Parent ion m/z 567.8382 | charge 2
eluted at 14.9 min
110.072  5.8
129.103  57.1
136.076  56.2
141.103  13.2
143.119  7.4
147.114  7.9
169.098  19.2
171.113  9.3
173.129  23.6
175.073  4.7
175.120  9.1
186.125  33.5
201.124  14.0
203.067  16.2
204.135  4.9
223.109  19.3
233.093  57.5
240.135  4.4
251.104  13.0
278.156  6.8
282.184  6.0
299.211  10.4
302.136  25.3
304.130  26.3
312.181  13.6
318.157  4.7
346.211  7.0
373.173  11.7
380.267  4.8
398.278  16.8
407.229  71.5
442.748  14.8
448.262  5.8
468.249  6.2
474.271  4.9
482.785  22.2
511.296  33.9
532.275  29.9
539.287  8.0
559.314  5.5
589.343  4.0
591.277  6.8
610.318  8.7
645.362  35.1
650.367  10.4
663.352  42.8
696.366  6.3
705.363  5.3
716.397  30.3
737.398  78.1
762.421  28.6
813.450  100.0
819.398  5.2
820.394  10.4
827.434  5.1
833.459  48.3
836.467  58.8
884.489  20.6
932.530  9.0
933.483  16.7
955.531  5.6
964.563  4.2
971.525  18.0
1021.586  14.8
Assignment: IGKVSNTFLR (99%)
Elemental formula: C51H87N15O14
Precursor mass error: +5.4 ppm
Bonds covered: 6 of 9
Order taken from the database: N6-L9
What each peak is:
y(6) 737.398
y(7) 836.467
y(9)²⁺ 511.296
y(8)²⁺ 482.785
b(4) 398.278
y(9) 1021.586
y(5) 650.367
b(3) 299.211
b(2) 171.113
y(1) 175.120
a(2) 143.119
b(3)-NH3 282.184
y(8)-NH3²⁺ 474.271
b(4)-H2O 380.267
y(8) 964.563
Probable second peptide in the scan: YSAPALGEAAGK, charge 2, m/z 567.80; its peaks: y(1) 147.114, y(2) 204.135, b(2) 251.104, y(4) 346.211, y(6) 532.275, y(7) 645.362, y(8) 716.397, y(9) 813.450, y(10) 884.489, y(11) 971.525

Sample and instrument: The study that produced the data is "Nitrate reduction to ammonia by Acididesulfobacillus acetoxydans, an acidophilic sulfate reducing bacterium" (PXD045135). In terms of species, the sample is from Acididesulfobacillus acetoxydans. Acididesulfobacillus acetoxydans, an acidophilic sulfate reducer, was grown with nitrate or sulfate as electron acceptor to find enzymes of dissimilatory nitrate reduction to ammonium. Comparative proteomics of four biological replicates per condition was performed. Sample details: strain: DSM 29876; material: cells; medium: anoxic basal medium with glycerol and yeast extract; time: mid-exponential phase; treatment: nitrate as electron acceptor (20 mM nitrate). The enzyme used for digestion was trypsin. Data were collected with HCD fragmentation on Orbitrap Exploris 480.